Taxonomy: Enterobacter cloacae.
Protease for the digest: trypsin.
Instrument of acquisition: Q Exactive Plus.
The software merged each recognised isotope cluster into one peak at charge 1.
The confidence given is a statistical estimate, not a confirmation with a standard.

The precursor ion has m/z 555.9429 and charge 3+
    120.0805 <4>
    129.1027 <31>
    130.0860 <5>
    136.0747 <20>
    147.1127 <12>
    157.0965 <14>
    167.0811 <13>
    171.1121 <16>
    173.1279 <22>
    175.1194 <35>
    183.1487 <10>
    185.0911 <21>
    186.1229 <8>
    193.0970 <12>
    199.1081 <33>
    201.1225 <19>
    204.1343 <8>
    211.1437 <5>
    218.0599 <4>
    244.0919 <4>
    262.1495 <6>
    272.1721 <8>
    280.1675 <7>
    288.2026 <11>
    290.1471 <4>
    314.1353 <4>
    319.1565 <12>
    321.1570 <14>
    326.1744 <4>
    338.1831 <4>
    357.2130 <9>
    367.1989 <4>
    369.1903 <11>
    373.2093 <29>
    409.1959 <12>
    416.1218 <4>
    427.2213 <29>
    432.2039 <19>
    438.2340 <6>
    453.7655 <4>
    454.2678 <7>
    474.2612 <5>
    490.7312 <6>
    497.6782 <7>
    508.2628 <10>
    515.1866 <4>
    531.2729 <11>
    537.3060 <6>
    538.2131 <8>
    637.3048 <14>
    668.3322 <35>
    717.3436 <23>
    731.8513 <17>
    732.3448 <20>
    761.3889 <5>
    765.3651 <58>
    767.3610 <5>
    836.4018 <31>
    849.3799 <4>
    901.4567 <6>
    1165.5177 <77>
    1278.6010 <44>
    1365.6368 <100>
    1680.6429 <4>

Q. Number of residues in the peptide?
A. 14 amino acid residues.

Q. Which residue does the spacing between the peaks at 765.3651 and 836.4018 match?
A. The gap is 71.0367, which matches alanine (A), residue mass 71.0371.

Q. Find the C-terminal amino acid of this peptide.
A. K = lysine.

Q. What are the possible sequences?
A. {"DRHVEQALNETPEK": "almost certain, 99%"}

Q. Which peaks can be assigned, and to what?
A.
ion	m/z
y1-H2O	129.1027
y1-NH3	130.0860
y1	147.1127
b5^2	319.1565
y3	373.2093
b3	409.1959
y4	474.2612
b4	508.2628
b5	637.3048
y6	717.3436
b6	765.3651
b7	836.4018
y8	901.4567

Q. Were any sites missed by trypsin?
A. Yes, 1; the enzyme did not cut after R2.

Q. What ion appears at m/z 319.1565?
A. For m/z 319.1565, the assignment is b5^2: the first 5 residues (DRHVE), charge 2+.

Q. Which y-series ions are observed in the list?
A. y1, y3, y4, y6 and y8.

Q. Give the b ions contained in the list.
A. b3, b4, b5, b6 and b7.